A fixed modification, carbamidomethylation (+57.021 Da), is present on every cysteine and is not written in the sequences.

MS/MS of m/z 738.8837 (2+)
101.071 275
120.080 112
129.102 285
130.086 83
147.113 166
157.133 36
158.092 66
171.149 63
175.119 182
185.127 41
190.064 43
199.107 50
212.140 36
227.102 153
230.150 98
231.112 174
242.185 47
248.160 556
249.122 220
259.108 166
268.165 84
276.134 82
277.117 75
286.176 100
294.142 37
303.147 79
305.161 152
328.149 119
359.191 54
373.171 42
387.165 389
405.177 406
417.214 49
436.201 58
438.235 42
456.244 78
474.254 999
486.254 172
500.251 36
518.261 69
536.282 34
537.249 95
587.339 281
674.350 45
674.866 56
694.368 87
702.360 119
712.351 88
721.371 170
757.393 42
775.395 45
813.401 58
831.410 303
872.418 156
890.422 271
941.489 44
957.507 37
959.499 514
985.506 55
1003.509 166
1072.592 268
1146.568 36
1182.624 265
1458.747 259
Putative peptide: EFQIKEDIPETK
Confidence: 0.99
Other candidates: none
Modifications: none; Monoisotopic mass: 1475.7508 Da; Precursor error: +1.4 ppm; Share of listed intensity explained: 77%; Cleavages seen: 9 of 11; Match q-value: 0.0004
Fragment matches:
ion	m/z
y4	474.254
y2	248.160
y8	959.499
b3	405.177
b3-H2O	387.165
y7	831.410
y1-H2O	129.102
y5	587.339
Q immonium	101.071
b7	890.422
y9	1072.592
y10-H2O	1182.624
a2	249.122
IKED internal	486.254
y1	147.113
b2-H2O	259.108
b8	1003.509
b7-H2O	872.418
PE internal	227.102
PET internal	328.149
y6	702.360
F immonium	120.080
y2-H2O	230.150
y1-NH3	130.086
FQ internal	276.134
y4-H2O	456.244
b2	277.117
b4	518.261
y7-H2O	813.401
b8-H2O	985.506
y3-H2O	359.191
PE-CO internal	199.107
IK internal	242.185
b6	775.395
y8-H2O	941.489
b6-H2O	757.393
KED internal	373.171
b4-H2O	500.251

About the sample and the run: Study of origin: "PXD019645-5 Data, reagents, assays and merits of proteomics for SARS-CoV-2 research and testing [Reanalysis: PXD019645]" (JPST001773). Proteolysis was carried out with trypsin. Spectrometer: Orbitrap Fusion Lumos.